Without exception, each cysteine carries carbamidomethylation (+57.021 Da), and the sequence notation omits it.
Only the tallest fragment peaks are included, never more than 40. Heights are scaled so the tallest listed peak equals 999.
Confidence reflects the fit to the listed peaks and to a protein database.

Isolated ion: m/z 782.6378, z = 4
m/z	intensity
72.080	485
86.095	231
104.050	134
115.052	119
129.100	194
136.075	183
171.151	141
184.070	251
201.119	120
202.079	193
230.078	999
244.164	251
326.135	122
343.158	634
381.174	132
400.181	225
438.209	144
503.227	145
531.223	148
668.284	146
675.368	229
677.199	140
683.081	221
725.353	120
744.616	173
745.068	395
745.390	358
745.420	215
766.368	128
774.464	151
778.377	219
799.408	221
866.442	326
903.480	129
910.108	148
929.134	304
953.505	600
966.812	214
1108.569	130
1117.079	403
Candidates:
* NDLGMSNYPMVPGHEVVGEVVEVGSEVRK (confidence 90%)
Modifications: none
Calculated mass: 3126.5114 Da
Precursor mass error: +3.4 ppm
Explained intensity: 71%
Bonds covered: 9 of 28
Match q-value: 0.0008
Explained peaks: b2 230.078 | b3 343.158 | y18 2+ 953.505 | Imm-V 72.080 | y21 2+ 1117.079 | y21 3+ 745.068 | y24 3+ 866.442 | y26 3+ 929.134 | Imm-L/I 86.095 | y6 675.368 | b4 400.181 | y22 3+ 799.408 | prec-NH3 4+ 778.377 | y27 3+ 966.812 | y1-H2O 129.100 | a2 202.079 | Imm-Y 136.075 | b5 531.223 | y25 3+ 910.108 | a5 503.227 | Imm-M 104.050 | y21-NH3 2+ 1108.569 | y8 903.480 | b3-NH3 326.135

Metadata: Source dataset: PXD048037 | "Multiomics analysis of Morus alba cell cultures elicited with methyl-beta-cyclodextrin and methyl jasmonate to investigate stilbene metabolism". Taxonomy: Morus alba. Recorded for this sample: material: suspension culture cells; extract: total protein, phenol extraction, tryptic digest; treatment: control (unelicited); time: 72 h. Protease for the digest: trypsin. Fragmentation by CID; spectra measured on 6550 iFunnel Q-TOF LC/MS.